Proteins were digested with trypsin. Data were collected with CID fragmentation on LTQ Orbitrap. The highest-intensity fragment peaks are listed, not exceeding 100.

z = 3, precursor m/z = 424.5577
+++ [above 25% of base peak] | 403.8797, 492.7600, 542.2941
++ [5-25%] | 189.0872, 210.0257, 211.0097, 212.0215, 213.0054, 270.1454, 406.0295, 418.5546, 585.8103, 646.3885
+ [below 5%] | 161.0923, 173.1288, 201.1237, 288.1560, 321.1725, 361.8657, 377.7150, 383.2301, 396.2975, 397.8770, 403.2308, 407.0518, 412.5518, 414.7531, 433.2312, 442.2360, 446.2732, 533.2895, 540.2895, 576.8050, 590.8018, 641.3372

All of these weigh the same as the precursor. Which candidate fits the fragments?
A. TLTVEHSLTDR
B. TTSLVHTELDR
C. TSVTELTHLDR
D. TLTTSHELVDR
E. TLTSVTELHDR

Answer: C, TSVTELTHLDR.

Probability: 99%
Assignments: 542.29 (y9++) | 492.76 (y8++) | 585.81 (y10++) | 189.09 (b2) | 270.15 (b3-H2O) | 418.55 (parent-H2O+++) | 442.24 (y7++) | 161.09 (a2) | 533.29 (y9-H2O++) | 576.81 (y10-H2O++) | 173.13 (internal VT-CO) | 201.12 (internal VT) | 377.72 (y6++) | 361.87 (y9+++) | 288.16 (b3) | 433.23 (y7-H2O++) | 321.17 (y5++) | 540.29 (y4) | 641.34 (y5) | 403.23 (y3)